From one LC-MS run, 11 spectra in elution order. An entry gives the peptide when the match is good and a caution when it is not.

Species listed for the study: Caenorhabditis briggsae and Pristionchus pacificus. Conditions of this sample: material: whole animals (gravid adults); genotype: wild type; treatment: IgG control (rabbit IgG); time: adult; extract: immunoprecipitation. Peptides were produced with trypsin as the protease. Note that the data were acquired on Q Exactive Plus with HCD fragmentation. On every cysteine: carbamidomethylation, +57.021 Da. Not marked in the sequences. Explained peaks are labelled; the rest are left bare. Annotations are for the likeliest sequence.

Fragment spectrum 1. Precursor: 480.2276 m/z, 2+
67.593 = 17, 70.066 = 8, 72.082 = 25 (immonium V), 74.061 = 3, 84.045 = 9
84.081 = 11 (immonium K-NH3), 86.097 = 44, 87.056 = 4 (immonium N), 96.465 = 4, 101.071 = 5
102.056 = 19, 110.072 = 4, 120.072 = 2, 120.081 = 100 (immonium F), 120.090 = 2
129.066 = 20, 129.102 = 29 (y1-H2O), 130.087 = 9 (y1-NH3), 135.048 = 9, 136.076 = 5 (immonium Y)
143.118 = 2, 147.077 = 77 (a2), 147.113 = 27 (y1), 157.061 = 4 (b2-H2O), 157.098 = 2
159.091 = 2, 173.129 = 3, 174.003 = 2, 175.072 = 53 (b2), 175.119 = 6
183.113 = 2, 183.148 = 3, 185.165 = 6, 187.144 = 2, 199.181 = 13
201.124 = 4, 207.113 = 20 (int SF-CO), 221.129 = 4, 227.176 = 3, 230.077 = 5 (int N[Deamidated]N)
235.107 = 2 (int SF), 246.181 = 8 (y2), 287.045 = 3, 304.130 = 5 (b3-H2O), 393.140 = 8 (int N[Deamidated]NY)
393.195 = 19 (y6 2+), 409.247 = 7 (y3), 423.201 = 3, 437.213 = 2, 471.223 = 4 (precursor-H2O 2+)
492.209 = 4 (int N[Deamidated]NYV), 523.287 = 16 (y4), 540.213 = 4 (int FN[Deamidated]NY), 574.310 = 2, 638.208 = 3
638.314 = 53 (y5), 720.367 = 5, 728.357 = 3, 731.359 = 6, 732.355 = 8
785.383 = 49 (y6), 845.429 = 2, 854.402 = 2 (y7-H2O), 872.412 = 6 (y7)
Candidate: SSFN[Deamidated]NYVK
Estimated probability: 98%
Other possibilities: none found
Calculated mass: 958.4396 Da
Error: +1.1 ppm

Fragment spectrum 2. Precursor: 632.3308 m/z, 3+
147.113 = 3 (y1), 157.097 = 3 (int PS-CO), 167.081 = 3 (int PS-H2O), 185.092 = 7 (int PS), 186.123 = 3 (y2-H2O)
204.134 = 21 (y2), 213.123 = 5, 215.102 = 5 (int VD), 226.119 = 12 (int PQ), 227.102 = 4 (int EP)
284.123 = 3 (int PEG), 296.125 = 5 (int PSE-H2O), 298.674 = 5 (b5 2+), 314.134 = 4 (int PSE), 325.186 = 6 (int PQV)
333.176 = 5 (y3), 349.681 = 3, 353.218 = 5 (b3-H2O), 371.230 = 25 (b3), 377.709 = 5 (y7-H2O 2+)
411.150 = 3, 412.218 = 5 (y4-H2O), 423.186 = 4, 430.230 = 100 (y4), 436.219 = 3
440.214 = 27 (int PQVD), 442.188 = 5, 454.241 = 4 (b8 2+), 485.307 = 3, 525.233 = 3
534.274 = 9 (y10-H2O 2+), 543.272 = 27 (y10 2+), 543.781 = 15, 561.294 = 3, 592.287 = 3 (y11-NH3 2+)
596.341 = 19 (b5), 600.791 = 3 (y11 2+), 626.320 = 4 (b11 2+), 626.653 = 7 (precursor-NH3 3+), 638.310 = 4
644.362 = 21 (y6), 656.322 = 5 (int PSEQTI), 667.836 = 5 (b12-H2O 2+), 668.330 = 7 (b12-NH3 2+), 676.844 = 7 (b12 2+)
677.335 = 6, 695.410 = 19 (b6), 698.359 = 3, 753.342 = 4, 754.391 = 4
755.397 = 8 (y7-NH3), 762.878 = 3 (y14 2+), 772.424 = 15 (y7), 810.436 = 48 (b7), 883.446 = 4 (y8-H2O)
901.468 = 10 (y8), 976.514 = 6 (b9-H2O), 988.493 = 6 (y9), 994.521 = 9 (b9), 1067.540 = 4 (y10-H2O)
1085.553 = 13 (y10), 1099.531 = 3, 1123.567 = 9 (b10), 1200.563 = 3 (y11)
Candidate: KIEPQVDPSEQTIPEGK
Estimated probability: 99%
Other possibilities: none found
Calculated mass: 1893.9684 Da
Error: +1.2 ppm

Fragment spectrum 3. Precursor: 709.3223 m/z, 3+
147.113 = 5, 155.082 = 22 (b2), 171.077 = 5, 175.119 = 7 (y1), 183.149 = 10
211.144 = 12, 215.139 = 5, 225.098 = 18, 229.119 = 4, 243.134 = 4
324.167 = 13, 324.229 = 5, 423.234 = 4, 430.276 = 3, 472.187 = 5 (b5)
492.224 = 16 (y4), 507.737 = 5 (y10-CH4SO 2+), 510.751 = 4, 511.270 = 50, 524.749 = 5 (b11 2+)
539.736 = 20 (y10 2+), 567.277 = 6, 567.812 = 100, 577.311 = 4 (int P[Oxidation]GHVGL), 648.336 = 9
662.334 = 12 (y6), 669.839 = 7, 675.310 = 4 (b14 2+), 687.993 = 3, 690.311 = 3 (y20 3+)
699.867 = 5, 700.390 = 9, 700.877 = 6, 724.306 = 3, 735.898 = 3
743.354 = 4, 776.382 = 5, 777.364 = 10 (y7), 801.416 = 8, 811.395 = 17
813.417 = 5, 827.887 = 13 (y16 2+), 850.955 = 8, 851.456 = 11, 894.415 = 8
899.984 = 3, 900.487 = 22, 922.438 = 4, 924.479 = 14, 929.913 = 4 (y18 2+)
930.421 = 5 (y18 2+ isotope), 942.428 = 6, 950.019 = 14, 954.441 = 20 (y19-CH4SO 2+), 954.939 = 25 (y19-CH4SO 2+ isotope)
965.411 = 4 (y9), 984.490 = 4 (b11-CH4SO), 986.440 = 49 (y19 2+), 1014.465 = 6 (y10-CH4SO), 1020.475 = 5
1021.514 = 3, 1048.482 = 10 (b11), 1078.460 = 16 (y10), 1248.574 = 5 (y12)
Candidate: GPP[Oxidation]GM[Oxidation]P[Oxidation]GHVGLP[Oxidation]GMDGLP[Oxidation]GM[Oxidation]R
Estimated probability: 35%
Other possibilities: none found

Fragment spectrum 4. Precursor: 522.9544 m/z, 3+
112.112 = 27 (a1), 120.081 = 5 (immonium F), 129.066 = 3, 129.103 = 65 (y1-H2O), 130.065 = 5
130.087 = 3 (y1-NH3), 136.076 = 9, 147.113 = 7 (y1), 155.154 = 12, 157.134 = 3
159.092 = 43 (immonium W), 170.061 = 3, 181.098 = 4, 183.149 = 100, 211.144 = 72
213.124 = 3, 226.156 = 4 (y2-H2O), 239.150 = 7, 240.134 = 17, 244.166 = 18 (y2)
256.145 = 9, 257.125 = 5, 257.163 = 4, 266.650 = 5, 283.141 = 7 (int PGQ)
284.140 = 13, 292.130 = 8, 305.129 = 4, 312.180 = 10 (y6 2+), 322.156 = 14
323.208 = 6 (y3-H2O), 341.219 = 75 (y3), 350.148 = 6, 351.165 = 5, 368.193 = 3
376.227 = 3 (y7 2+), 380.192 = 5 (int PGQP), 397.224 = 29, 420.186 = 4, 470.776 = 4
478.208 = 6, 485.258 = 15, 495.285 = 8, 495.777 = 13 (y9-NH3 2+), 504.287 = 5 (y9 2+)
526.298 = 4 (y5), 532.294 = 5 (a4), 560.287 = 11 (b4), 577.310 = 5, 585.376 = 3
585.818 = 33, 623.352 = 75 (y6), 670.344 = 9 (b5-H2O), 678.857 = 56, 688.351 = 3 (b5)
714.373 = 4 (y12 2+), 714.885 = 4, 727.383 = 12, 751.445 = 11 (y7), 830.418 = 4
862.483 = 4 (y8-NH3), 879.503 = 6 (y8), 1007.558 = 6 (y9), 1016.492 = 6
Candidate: [Delta:H(2)C(2)]-LSWFQQKPGQPPK
Estimated probability: 75%
Other possibilities: none found

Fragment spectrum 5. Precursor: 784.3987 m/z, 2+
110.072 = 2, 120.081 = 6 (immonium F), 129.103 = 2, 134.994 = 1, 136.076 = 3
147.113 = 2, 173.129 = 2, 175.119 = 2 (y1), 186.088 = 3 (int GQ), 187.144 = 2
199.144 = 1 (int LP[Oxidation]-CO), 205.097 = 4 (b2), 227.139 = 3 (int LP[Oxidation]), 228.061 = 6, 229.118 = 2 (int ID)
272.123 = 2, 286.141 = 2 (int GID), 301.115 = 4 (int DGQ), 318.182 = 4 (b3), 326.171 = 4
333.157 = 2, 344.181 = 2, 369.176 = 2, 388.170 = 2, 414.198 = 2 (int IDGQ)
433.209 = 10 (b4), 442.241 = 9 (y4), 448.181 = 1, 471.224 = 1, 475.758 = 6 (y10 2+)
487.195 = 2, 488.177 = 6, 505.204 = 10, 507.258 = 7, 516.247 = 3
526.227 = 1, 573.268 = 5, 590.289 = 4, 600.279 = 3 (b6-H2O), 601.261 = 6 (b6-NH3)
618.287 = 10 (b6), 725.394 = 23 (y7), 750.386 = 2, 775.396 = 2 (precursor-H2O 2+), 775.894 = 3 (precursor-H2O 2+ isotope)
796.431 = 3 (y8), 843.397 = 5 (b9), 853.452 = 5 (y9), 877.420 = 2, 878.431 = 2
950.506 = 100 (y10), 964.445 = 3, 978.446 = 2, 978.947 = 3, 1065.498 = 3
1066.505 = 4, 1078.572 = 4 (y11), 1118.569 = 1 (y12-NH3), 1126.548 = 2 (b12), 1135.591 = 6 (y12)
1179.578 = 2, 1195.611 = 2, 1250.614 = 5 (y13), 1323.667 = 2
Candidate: FGIDGQPGAP[Oxidation]GLP[Oxidation]GPR
Estimated probability: 65%
Other possibilities: none found

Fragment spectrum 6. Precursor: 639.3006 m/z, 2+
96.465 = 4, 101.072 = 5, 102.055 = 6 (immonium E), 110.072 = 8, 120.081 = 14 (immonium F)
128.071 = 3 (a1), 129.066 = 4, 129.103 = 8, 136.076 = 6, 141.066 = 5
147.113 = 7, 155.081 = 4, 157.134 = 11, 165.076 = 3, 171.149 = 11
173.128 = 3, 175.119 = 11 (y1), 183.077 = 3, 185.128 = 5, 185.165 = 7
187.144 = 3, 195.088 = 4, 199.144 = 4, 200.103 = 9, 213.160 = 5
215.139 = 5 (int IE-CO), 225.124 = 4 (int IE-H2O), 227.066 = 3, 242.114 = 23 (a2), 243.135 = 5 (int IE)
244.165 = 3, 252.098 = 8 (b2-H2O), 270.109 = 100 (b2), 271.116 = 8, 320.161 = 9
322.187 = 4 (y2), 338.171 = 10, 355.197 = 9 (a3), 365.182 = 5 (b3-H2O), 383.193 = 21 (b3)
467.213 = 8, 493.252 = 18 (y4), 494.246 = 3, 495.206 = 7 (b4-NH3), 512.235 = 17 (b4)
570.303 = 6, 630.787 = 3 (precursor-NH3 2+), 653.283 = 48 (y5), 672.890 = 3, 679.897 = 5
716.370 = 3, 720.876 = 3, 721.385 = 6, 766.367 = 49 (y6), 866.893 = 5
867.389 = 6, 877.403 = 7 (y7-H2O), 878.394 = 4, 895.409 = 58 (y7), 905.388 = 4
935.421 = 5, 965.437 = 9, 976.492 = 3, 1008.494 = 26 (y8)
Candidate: [Delta:H(2)C(2)]-ENIEICGNFR
Estimated probability: 85%
Other possibilities: none found
Calculated mass: 1276.5870 Da
Error: -0.3 ppm

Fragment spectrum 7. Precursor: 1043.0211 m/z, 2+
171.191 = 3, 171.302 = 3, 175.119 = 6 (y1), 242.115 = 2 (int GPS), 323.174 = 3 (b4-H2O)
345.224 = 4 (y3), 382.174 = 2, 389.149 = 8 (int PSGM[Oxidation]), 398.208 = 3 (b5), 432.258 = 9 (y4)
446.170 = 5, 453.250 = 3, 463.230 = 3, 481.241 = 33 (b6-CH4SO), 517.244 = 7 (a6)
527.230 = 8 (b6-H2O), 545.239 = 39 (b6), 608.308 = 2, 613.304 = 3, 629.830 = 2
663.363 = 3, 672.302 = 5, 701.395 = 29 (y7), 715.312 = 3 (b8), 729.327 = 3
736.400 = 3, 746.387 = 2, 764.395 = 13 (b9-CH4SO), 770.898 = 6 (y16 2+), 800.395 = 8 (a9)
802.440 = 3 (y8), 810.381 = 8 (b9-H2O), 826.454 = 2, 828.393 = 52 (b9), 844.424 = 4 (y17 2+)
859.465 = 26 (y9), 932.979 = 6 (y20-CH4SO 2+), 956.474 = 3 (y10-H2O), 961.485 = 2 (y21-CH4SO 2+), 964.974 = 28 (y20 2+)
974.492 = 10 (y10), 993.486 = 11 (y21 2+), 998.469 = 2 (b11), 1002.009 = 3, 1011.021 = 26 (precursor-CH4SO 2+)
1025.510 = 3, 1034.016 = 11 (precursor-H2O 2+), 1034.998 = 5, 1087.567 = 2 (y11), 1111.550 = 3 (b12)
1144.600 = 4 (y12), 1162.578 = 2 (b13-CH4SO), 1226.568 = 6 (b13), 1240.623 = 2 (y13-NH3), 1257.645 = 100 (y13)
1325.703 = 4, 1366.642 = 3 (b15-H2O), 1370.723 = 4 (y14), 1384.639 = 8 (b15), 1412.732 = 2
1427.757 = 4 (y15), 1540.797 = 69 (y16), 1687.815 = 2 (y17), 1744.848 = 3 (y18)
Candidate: VGPSGM[Oxidation]P[Oxidation]GLP[Oxidation]GLDGTP[Oxidation]GVSGLR
Estimated probability: 75%
Other possibilities: none found

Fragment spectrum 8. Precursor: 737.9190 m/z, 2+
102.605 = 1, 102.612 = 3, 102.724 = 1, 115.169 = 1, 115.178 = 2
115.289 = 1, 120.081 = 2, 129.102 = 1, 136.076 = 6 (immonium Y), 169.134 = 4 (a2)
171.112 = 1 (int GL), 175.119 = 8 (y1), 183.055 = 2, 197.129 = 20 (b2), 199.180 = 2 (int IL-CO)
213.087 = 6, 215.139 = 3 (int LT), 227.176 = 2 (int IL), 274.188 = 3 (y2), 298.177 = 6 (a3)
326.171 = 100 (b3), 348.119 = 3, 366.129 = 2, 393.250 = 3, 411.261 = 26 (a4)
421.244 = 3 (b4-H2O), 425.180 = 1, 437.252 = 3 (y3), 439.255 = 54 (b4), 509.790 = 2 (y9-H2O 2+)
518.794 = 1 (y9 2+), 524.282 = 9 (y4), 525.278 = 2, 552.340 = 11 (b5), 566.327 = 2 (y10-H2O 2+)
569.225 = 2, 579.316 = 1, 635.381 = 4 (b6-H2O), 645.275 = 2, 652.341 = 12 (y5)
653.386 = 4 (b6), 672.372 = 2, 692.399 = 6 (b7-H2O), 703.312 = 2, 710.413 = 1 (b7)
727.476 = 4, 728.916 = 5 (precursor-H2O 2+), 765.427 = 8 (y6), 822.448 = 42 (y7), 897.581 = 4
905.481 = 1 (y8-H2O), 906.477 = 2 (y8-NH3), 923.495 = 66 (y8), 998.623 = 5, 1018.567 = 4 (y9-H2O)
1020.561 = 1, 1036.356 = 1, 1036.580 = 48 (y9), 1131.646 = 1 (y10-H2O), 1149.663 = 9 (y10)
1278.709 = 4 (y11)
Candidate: [Delta:H(2)C(2)]-LGEILTGLQSYVR
Estimated probability: 85%
Other possibilities: none found
Calculated mass: 1473.8191 Da
Error: +2.9 ppm

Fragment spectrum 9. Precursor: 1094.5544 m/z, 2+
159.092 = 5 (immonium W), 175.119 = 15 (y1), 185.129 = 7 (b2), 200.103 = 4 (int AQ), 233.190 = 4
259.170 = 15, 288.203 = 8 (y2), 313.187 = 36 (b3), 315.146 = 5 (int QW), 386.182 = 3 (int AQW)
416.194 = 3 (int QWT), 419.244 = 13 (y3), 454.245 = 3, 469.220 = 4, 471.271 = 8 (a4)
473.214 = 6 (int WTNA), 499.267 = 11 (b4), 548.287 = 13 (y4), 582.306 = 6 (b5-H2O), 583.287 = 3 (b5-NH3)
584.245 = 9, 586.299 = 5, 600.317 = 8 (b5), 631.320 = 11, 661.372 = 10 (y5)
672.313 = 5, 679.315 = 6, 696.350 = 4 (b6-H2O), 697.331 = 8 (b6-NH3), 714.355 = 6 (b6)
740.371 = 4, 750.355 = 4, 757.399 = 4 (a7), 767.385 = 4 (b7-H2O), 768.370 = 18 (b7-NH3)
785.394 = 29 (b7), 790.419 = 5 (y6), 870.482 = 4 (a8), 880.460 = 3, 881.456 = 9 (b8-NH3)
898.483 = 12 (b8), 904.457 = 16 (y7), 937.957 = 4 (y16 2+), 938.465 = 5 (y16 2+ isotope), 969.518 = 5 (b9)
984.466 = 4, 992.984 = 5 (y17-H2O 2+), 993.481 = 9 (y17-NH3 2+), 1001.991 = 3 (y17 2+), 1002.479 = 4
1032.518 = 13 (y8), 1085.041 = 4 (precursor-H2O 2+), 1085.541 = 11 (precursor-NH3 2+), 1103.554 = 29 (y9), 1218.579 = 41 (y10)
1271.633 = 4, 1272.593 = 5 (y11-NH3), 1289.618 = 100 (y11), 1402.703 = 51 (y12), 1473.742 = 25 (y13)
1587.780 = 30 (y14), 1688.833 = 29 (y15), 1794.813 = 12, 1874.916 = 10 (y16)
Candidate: IAQWTNAIADAQNELEMLR picked at isotope +1
Estimated probability: 99%
Other possibilities: none found
Calculated mass: 2186.0790 Da

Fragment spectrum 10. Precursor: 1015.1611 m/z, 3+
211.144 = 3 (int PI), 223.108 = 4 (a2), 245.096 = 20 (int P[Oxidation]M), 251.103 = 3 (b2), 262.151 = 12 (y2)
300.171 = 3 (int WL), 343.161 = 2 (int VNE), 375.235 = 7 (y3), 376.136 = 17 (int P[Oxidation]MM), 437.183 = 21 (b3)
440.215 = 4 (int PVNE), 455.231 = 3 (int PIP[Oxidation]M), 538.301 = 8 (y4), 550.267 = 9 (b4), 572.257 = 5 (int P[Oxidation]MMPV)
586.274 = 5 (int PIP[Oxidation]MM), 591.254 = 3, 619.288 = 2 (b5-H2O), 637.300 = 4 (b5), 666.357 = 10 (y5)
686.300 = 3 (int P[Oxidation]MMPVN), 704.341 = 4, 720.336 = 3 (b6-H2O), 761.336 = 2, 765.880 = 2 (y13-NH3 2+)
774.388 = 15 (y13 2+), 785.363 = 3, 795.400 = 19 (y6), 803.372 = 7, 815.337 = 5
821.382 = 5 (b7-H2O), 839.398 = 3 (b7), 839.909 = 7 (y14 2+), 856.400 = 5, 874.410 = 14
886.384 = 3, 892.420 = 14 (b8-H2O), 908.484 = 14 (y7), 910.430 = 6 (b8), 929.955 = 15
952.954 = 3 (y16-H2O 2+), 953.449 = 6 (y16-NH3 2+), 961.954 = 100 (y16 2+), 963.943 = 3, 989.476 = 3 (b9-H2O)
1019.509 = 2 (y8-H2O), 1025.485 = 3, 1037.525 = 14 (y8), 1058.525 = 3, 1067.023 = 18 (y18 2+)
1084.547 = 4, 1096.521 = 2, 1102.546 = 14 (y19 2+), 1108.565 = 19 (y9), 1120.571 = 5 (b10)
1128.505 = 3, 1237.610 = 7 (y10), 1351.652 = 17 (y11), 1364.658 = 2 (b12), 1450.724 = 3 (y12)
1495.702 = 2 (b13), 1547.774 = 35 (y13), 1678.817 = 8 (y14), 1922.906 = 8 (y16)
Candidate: SYWLSTTAPIP[Oxidation]MMPVNEAEIEQYISR picked at isotope +1
Estimated probability: 55%
Other possibilities: SYWLSTTAPIPM[Oxidation]MPVNEAEIEQYISR picked at isotope +1, probability 45%

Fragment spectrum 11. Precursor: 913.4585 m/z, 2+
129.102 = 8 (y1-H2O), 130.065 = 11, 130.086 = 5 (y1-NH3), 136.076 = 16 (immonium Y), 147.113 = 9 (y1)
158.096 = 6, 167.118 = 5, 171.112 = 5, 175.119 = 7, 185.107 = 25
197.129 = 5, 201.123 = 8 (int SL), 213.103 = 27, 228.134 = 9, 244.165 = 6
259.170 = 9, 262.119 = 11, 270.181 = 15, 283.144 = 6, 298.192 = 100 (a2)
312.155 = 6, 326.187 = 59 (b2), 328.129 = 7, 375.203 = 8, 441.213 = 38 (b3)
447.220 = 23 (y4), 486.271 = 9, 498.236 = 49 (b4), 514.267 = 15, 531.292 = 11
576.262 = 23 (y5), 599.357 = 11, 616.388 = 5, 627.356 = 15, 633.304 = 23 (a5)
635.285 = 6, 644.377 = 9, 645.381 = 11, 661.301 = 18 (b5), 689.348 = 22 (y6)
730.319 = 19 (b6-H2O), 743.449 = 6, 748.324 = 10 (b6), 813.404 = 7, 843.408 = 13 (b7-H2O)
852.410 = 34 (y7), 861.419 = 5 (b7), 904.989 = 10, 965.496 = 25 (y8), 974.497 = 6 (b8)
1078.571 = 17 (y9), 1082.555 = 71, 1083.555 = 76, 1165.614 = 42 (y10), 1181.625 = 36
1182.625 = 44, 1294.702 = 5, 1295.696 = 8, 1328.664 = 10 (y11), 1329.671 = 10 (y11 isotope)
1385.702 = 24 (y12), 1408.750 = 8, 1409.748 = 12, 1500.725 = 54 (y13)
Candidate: [Delta:H(2)C(2)]-LWDGYSLLYIEGNEK
Estimated probability: 85%
Other possibilities: none found
Calculated mass: 1824.8934 Da
Error: +4.9 ppm